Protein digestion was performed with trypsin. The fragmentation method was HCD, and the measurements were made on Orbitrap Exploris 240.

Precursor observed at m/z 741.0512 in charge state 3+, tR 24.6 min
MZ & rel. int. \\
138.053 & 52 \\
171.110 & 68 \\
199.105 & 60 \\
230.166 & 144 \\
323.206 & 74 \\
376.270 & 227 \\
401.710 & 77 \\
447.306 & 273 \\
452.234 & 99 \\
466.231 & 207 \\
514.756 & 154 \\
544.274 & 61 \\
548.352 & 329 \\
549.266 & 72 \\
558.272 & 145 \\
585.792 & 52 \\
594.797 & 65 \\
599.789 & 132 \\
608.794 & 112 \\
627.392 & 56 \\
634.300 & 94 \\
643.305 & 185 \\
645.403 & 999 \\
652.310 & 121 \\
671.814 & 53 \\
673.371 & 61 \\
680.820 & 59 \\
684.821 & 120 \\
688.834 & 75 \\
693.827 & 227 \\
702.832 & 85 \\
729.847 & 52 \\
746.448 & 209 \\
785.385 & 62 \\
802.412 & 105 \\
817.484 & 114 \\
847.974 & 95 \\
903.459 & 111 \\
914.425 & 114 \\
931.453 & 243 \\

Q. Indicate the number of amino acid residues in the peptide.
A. 17 amino acid residues.

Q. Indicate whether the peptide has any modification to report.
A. Yes, as follows: a TMT 6/10/11-plex tag on the N-terminus and a TMT 6/10/11-plex tag on K17.

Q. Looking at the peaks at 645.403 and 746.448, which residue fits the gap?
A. The gap equals 101.045 and corresponds to threonine (T), which has a residue mass of 101.048.

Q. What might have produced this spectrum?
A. (+229.16)-RSAEEEPSTSTATPTAK(+229.16)
Assignment confidence: 99%

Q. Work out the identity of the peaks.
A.
* 376.27 = y(1)
* 447.31 = y(2)
* 548.35 = y(3)
* 645.40 = y(4)
* 323.21 = y(4)^2
* 746.45 = y(5)
* 817.48 = y(6)
* 673.37 = b(4)
* 802.41 = b(5)
* 401.71 = b(5)^2
* 931.45 = b(6)
* 466.23 = b(6)^2
* 514.76 = b(7)^2
* 558.27 = b(8)^2
* 608.79 = b(9)^2
* 652.31 = b(10)^2
* 702.83 = b(11)^2
* 627.39 = y(4)-H2O
* 785.39 = b(5)-NH3
* 914.43 = b(6)-NH3
* 549.27 = b(8)-H2O^2
* 599.79 = b(9)-H2O^2
* 643.31 = b(10)-H2O^2
* 693.83 = b(11)-H2O^2
* 903.46 = a(6)
* 171.11 = int TP-CO
* 199.11 = int TP
* 230.17 = cleaved tag

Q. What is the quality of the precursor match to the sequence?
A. The error is -14.5 ppm, given a calculated m/z of 741.0619.

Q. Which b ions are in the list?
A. b4, b5, b6, b7, b8, b9, b10 and b11.

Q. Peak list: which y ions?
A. y1, y2, y3, y4, y5 and y6.

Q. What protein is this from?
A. RING-type E3 ubiquitin-protein ligase PPIL2 (Ppil2, Q9D787), residues 492 to 508.